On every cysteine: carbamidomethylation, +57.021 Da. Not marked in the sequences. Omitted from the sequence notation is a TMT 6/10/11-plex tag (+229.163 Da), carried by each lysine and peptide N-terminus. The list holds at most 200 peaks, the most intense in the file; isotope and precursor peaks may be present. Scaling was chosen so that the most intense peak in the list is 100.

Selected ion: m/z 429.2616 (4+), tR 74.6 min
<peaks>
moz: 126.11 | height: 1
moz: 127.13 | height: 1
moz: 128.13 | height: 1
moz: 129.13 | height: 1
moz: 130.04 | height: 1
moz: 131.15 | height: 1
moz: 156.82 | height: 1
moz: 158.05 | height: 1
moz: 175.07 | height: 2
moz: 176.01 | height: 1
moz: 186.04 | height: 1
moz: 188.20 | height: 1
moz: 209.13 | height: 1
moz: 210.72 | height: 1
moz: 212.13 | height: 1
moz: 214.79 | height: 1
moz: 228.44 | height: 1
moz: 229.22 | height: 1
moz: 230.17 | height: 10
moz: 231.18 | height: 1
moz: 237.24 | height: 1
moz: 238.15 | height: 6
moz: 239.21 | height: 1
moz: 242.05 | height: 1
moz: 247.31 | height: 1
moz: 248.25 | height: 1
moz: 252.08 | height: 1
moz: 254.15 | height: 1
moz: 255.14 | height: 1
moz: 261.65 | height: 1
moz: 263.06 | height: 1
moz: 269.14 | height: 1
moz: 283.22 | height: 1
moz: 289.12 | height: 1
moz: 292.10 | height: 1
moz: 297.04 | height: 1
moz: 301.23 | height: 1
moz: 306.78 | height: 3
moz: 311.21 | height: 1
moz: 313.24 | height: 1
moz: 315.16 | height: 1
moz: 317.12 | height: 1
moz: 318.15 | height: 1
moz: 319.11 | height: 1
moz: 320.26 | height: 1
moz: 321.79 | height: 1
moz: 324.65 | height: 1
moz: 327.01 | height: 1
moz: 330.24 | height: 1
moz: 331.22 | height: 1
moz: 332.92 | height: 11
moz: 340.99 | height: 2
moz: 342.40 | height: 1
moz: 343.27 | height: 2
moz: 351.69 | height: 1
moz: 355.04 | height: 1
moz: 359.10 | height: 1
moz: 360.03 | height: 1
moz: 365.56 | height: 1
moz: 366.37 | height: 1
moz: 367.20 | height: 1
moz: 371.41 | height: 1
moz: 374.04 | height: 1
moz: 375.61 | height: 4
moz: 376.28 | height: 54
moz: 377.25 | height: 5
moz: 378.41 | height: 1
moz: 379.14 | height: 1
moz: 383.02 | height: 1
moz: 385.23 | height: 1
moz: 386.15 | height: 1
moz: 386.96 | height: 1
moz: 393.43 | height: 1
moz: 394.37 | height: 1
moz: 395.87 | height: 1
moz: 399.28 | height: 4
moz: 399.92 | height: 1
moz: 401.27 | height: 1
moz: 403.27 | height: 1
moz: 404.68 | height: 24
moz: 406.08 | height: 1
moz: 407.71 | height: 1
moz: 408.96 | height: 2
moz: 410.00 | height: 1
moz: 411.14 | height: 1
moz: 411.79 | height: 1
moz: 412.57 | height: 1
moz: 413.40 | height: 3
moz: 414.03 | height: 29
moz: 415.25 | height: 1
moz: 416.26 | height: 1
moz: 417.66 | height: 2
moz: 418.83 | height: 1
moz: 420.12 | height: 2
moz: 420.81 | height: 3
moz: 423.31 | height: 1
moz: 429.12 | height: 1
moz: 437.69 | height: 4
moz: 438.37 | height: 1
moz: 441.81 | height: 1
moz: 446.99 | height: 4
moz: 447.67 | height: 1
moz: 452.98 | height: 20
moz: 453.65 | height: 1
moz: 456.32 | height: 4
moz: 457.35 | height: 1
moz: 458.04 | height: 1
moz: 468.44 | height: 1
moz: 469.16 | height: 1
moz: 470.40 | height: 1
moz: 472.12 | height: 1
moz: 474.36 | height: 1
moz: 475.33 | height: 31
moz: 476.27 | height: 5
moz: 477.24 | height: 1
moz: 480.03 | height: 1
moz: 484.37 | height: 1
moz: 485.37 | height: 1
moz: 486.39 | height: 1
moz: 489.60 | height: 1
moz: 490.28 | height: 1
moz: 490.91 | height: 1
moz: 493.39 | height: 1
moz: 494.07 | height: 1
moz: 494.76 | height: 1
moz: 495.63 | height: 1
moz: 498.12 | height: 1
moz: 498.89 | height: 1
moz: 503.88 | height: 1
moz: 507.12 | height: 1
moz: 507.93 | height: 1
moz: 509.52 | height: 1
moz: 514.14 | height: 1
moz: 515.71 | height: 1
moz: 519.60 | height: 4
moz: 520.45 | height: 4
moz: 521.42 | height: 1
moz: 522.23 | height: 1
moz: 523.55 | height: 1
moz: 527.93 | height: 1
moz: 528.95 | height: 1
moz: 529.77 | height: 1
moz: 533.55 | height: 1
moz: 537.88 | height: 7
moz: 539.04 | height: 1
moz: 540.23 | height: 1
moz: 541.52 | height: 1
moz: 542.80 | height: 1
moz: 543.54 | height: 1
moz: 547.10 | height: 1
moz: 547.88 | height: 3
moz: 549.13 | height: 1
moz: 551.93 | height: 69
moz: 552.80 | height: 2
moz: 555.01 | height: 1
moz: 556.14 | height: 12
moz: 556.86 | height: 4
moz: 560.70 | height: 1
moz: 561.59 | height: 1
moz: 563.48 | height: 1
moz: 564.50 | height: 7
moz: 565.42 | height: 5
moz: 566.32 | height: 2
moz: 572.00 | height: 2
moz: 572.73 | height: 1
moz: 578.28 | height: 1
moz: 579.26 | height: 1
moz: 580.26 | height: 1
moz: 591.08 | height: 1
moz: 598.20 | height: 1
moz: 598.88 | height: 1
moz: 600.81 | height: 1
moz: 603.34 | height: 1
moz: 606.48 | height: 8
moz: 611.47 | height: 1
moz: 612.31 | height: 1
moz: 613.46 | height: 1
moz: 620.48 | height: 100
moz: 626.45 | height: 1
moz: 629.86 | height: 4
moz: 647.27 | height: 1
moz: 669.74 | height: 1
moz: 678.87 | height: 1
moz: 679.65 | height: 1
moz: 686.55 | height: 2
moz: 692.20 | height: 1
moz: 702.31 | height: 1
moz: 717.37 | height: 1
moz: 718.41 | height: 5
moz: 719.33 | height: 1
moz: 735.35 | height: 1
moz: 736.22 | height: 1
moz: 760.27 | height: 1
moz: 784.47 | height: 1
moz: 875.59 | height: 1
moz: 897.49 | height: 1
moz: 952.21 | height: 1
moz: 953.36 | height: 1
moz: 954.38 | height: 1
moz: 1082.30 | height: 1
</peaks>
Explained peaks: y1 at 376.28, y2 at 475.33, y2++ at 238.15, y3++ at 306.78, y5++ at 420.81, y6+++ at 332.92, y7++ at 556.14, y8++ at 629.86, b1 at 343.27, b2 at 456.32, b4 at 718.41, b5++ at 437.69, b7++ at 551.93, b8++ at 620.48, b8+++ at 414.03, y1 13C at 377.25, b2 13C at 457.35, y2 13C at 476.27, b4 13C at 719.33
Hits:
#1 LLFDRPMHVK (prob. 0.99)
Elemental formula: C74[13C]8H134N18[15N]2O17S; Theoretical neutral mass: 1713.0166 Da; Mass error: +0.4 ppm; Share of listed intensity explained: 65%; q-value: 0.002; Protein match: Heterogeneous nuclear ribonucleoprotein M (HNRNPM, P52272); Location: 268-277; Specificity: one end was not made by the enzyme; Order taken from the database: P6-M7

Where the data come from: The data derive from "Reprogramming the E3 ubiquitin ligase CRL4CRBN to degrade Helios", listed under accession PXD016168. The sample was sourced from Homo sapiens. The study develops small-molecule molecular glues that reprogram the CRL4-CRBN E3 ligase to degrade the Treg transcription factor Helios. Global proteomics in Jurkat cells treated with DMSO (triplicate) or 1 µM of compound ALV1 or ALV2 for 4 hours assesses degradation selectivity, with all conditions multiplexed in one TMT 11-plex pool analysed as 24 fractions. Conditions of this sample: run type: fraction series; strain: Jurkat; material: cells; health: T-cell acute lymphoblastic leukemia cell line; time: 4 hours; tmt channels: vehicle (DMSO) x3, ALV1 1 µM, ALV2 1 µM; fraction: 4. The peptides come from proteins digested with trypsin. MS instrument: Orbitrap Fusion Lumos | fragmentation: CID. Fragment masses are of low resolution, good to about 0.5 m/z.